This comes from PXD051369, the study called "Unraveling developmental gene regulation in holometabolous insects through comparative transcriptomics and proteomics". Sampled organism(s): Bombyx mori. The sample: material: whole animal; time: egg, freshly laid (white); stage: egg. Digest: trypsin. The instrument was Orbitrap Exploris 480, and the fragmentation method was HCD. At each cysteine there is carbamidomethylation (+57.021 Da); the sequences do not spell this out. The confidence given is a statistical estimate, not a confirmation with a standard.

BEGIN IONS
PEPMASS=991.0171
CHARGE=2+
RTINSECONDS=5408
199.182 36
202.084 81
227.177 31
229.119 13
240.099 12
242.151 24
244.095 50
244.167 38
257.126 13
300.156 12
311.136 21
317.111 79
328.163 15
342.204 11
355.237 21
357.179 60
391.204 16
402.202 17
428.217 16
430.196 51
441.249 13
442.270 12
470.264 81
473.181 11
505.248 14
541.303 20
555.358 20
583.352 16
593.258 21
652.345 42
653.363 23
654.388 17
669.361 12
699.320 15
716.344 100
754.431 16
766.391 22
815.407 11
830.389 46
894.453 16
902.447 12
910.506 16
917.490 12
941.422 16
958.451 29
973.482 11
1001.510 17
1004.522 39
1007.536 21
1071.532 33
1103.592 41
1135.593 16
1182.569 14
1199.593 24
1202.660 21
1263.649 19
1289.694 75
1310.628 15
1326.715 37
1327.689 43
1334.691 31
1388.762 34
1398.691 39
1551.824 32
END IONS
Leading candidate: ILQDIAQQLQNPNNM[Oxidation]PK
Match confidence: 75%
Could also be: anything else (confidence 25%)
Identified fragments: 244.167: y2 | 391.204: y3 | 505.248: y4 | 716.344: y6 | 830.389: y7 | 958.451: y8 | 1071.532: y9 | 1199.593: y10 | 1398.691: y12 | 227.177: b2 | 355.237: b3 | 470.264: b4 | 583.352: b5 | 654.388: b6 | 910.506: b8 | 441.249: y4-CH4SO | 652.345: y6-CH4SO | 699.320: y6-NH3 | 766.391: y7-CH4SO | 894.453: y8-CH4SO | 941.422: y8-NH3 | 1007.536: y9-CH4SO | 1135.593: y10-CH4SO | 1182.569: y10-NH3 | 1263.649: y11-CH4SO | 1310.628: y11-NH3 | 1334.691: y12-CH4SO | 199.182: a2 | 442.270: a4 | 555.358: a5 | 300.156: DIA internal | 328.163: AQQ internal | 357.179: LQD internal | 428.217: QDIA internal